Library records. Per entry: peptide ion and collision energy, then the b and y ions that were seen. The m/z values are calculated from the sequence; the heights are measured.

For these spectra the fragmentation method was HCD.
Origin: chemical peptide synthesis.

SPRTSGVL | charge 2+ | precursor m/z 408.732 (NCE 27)
```
132.102;56 (y1+)
185.092;1 (b2+)
231.170;3 (y2+)
293.651;2 (b6++)
341.193;1 (b3+)
343.185;2 (b7++)
365.216;1 (y7++)
442.241;1 (b4+)
529.273;3 (b5+)
586.294;64 (b6+)
632.373;2 (y6+)
685.363;100 (b7+)
729.425;1 (y7+)
```

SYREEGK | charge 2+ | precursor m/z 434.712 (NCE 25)
```
147.113;17 (y1+)
204.134;5 (y2+)
251.103;34 (b2+)
618.321;100 (y5+)
```

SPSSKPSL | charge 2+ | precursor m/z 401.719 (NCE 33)
```
132.102;8 (y1+)
185.092;55 (b2+)
219.134;10 (y2+)
272.124;6 (b3+)
292.656;4 (b6++)
316.187;100 (y3+)
336.172;2 (b7++)
358.203;90 (y7++)
359.156;1 (b4+)
444.282;17 (y4+)
487.251;6 (b5+)
531.314;19 (y5+)
584.304;2 (b6+)
618.346;77 (y6+)
671.336;1 (b7+)
715.398;6 (y7+)
```

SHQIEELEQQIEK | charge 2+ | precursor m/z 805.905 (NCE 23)
```
147.113;8 (y1+)
225.098;100 (b2+)
276.155;15 (y2+)
353.157;52 (b3+)
389.239;10 (y3+)
466.241;33 (b4+)
483.730;1 (b8++)
517.298;8 (y4+)
547.759;1 (b9++)
595.283;16 (b5+)
611.789;6 (b10++)
645.357;13 (y5+)
668.331;4 (b11++)
693.859;9 (y11++)
724.326;15 (b6+)
732.852;6 (b12++)
762.389;18 (y12++)
774.399;17 (y6+)
837.410;14 (b7+)
887.483;13 (y7+)
966.453;11 (b8+)
1016.526;15 (y8+)
1094.511;6 (b9+)
1145.568;31 (y9+)
1222.570;7 (b10+)
1258.652;32 (y10+)
1335.654;8 (b11+)
1386.711;45 (y11+)
1464.697;7 (b12+)
```

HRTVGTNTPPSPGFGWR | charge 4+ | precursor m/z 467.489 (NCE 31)
```
175.119;12 (y1+)
283.148;7 (y4++)
326.680;7 (b6++)
360.185;64 (y6++)
361.198;15 (y2+)
383.701;40 (b7++)
403.701;3 (y7++)
418.220;28 (y3+)
434.225;100 (b8++)
452.227;6 (y8++)
482.752;18 (b9++)
494.283;2 (b4+)
500.754;5 (y9++)
565.288;29 (y4+)
574.794;9 (b11++)
622.310;87 (y5+)
623.320;31 (b12++)
651.831;6 (b13++)
652.353;9 (b6+)
719.362;79 (y6+)
766.395;20 (b7+)
806.394;14 (y7+)
867.443;18 (b8+)
903.447;12 (y8+)
```

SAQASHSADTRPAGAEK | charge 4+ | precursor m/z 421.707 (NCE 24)
```
147.113;7 (y1+)
159.076;26 (b2+)
277.156;3 (y8+++)
287.135;3 (b3+)
291.635;1 (b6++)
413.874;6 (y12+++)
415.230;100 (y8++)
442.885;6 (y13+++)
466.564;29 (y14+++)
472.743;7 (y9++)
508.262;3 (y10++)
509.250;32 (y15+++)
513.238;3 (b16+++)
532.929;16 (y16+++)
551.778;13 (y11++)
572.304;3 (y6+)
620.307;4 (y12++)
663.823;10 (y13++)
699.342;5 (y14++)
```

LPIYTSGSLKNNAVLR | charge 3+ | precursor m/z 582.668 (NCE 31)
```
175.119;5 (y1+)
211.144;28 (b2+)
288.203;3 (y2+)
324.228;3 (b3+)
387.271;4 (y3+)
407.748;4 (y7++)
458.309;4 (y4+)
464.290;1 (y8++)
487.292;1 (b4+)
507.806;1 (y9++)
536.317;7 (y10++)
572.352;7 (y5+)
579.833;17 (y11++)
630.357;37 (y12++)
686.394;22 (y6+)
711.889;100 (y13++)
768.431;42 (y14++)
814.489;11 (y7+)
816.957;21 (y15++)
819.425;2 (b8+)
927.573;4 (y8+)
1014.605;2 (y9+)
1071.627;5 (y10+)
1158.659;5 (y11+)
1259.707;5 (y12+)
1422.770;1 (y13+)
```

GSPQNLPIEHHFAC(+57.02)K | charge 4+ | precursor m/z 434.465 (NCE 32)
```
145.061;35 (b2+)
147.113;53 (y1+)
307.143;36 (y2+)
331.658;14 (y5++)
378.181;20 (y3+)
380.187;22 (y9+++)
400.187;24 (y6++)
464.708;14 (y7++)
484.215;16 (b5+)
521.250;32 (y8++)
525.249;32 (y4+)
530.933;6 (y13+++)
569.777;100 (y9++)
662.308;40 (y5+)
799.367;24 (y6+)
928.409;23 (y7+)
1041.493;6 (y8+)
1138.546;14 (y9+)
```

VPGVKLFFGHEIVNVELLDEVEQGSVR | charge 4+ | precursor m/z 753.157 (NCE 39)
```
175.119;95 (y1+)
197.128;37 (b2+)
254.150;32 (b3+)
274.187;10 (y2+)
353.218;23 (b4+)
361.219;12 (y3+)
418.241;69 (y4+)
481.313;7 (b5+)
513.289;6 (b14+++)
541.811;16 (b10++)
546.299;66 (y5+)
606.332;76 (b11++)
662.874;65 (b12++)
675.342;100 (y6+)
712.408;39 (b13++)
769.430;81 (b14++)
774.410;54 (y7+)
818.964;30 (b15++)
883.485;43 (b16++)
886.469;15 (y23+++)
903.453;31 (y8+)
940.027;13 (b17++)
1018.480;60 (y9+)
1131.564;15 (y10+)
1211.657;10 (b11+)
1244.648;8 (y11+)
1324.741;9 (b12+)
```

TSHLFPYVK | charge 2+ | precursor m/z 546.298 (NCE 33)
```
147.113;91 (y1+)
189.087;8 (b2+)
220.119;4 (b4++)
246.181;47 (y2+)
326.146;74 (b3+)
342.179;17 (b6++)
409.245;7 (y3+)
439.230;50 (b4+)
452.258;100 (y7++)
495.774;24 (y8++)
506.297;83 (y4+)
586.298;55 (b5+)
653.366;69 (y5+)
683.351;13 (b6+)
766.450;53 (y6+)
846.414;26 (b7+)
903.509;19 (y7+)
945.483;6 (b8+)
```